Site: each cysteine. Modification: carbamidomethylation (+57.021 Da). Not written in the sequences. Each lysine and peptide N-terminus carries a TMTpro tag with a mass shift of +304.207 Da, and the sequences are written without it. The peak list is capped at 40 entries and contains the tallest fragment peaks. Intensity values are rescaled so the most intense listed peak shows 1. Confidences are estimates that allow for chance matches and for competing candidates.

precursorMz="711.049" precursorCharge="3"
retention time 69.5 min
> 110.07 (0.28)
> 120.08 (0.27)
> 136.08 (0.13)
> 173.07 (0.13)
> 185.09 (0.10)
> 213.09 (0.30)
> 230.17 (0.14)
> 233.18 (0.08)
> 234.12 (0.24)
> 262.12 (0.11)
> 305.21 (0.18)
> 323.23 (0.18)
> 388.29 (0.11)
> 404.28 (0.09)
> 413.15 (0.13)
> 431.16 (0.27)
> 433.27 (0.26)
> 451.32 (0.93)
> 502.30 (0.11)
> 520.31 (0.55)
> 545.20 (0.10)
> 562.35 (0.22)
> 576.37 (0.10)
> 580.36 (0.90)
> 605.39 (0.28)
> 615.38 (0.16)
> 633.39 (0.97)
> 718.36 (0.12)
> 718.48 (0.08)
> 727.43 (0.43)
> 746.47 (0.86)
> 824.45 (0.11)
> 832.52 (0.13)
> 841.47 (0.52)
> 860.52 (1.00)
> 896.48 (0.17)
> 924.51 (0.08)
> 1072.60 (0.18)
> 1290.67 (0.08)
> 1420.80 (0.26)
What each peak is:
451.32,y1
580.36,y2
727.43,y3
841.47,y4
433.27,b1
520.31,b2
633.39,b3
746.47,b4
860.52,b5
1072.60,b7
1290.67,b8
562.35,y2-H2O
824.45,y4-NH3
502.30,b2-H2O
615.38,b3-H2O
605.39,a3
718.48,a4
832.52,a5
185.09,int. PD-CO
213.09,int. PD
234.12,int. NF-CO
262.12,int. NF
431.16,int. PDW[+31.9898]
545.20,int. NPDW[+31.9898]
120.08,imm F
305.21,whole tag
Proposed sequence: QSIINPDW[+31.9898]NFEK (90%)
Formula: C84[13C]14H149N19[15N]4O29 | Intensity explained: 82% | Bonds covered: 10 of 11 | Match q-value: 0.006

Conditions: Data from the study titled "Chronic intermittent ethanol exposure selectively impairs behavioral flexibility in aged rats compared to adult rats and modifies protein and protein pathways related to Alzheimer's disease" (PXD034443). Sample species: Rattus norvegicus. Conditions of this sample: material: hippocampus; time: aged (70 weeks old at start); tmt mix: ethanol gavage and water gavage rats; fraction: 4. Protease used: trypsin. MS used: Q Exactive HF.